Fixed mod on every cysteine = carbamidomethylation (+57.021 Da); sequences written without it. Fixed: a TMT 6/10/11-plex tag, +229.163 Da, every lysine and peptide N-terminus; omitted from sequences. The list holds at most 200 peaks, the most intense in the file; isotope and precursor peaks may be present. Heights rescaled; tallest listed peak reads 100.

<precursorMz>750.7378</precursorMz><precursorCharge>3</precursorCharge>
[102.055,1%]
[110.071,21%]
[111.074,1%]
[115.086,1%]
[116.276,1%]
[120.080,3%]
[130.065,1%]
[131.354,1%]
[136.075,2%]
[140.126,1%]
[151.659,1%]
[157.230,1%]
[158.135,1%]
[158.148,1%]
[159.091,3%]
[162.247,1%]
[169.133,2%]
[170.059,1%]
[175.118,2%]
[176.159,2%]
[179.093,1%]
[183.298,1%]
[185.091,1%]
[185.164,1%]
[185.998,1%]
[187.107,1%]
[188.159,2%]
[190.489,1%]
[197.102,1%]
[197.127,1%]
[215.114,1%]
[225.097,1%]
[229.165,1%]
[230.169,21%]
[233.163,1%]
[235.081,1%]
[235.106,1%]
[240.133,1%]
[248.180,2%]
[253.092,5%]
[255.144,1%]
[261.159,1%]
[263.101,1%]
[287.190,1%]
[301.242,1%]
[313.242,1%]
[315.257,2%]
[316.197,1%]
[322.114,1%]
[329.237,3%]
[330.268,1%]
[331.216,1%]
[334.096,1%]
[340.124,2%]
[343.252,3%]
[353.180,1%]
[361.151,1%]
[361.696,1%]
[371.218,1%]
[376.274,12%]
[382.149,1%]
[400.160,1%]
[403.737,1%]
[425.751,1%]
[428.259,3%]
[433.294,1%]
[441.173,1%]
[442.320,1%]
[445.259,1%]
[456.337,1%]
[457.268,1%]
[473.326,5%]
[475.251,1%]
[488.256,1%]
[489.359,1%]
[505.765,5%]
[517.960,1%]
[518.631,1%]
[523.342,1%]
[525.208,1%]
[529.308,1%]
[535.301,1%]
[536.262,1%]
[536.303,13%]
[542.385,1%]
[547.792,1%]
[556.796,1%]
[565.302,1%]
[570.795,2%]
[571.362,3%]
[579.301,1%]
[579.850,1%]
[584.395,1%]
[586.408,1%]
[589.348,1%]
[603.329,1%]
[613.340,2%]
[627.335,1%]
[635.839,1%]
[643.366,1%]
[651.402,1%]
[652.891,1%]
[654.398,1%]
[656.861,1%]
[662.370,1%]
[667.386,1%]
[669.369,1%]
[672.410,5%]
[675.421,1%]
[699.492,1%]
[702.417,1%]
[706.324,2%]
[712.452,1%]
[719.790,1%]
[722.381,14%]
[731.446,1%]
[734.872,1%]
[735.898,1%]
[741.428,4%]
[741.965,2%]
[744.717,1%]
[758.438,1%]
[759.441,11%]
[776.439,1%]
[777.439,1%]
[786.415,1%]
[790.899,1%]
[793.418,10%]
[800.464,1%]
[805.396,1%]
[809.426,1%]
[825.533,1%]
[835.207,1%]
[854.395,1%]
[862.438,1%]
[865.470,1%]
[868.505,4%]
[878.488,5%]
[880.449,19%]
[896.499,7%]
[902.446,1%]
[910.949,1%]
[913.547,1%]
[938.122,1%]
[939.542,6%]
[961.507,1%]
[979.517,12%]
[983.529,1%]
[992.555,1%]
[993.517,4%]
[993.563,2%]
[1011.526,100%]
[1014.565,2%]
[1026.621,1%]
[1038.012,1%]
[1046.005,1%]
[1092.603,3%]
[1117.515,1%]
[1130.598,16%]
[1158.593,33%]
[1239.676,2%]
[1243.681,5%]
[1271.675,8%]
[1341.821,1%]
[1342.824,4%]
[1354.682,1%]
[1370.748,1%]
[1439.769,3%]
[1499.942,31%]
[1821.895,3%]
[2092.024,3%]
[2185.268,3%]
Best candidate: VIETSHDFIVSAWCK, probability 99%
Calculated mass: 2249.1920 Da
Intensity explained: 71%
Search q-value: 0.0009
Source protein: VWFC domain-containing protein (NEMVEDRAFT_v1g244261, A7SC95)
Organism: Nematostella vectensis
Measured neutral mass: 2249.192 Da
Assigned peaks:
| m/z | ion |
|---|---|
| 376.274 | y1+ |
| 536.303 | y2+ |
| 722.381 | y3+ |
| 361.696 | y3++ |
| 793.418 | y4+ |
| 880.449 | y5+ |
| 979.517 | y6+ |
| 1092.603 | y7+ |
| 1239.676 | y8+ |
| 329.237 | b1+ |
| 442.320 | b2+ |
| 571.362 | b3+ |
| 672.410 | b4+ |
| 759.441 | b5+ |
| 896.499 | b6+ |
| 1011.526 | b7+ |
| 1158.593 | b8+ |
| 1271.675 | b9+ |
| 1370.748 | b10+ |
| 353.180 | y3-NH3++ |
| 862.438 | y5-H2O+ |
| 961.507 | y6-H2O+ |
| 654.398 | b4-H2O+ |
| 741.428 | b5-H2O+ |
| 878.488 | b6-H2O+ |
| 993.517 | b7-H2O+ |
| 570.795 | b8-H2O++ |
| 627.335 | b9-H2O++ |
| 1439.769 | b11-H2O+ |
| 301.242 | a1+ |
| 731.446 | a5+ |
| 868.505 | a6+ |
| 983.529 | a7+ |
| 1130.598 | a8+ |
| 1243.681 | a9+ |
| 187.107 | int. VS |
| 197.102 | int. SH-CO |
| 225.097 | int. SH |
| 233.163 | int. FI-CO |
| 235.106 | int. DF-CO |
| 253.092 | int. HD |
| 261.159 | int. FI |
| 263.101 | int. DF |
| 322.114 | int. SHD-H2O |
| 340.124 | int. SHD |
| 400.160 | int. HDF |
| 441.173 | int. TSHD |
| 475.251 | int. DFIV |
| 102.055 | E immonium |
| 110.071 | H immonium |
| 120.080 | F immonium |
| 159.091 | W immonium |
| 230.169 | cleaved tag |
| 111.074 | H immonium M+1 |

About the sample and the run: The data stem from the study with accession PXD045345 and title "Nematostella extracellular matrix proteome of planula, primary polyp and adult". Sample organism: Nematostella vectensis. Protein digestion was performed with trypsin. Which instrument? Q Exactive.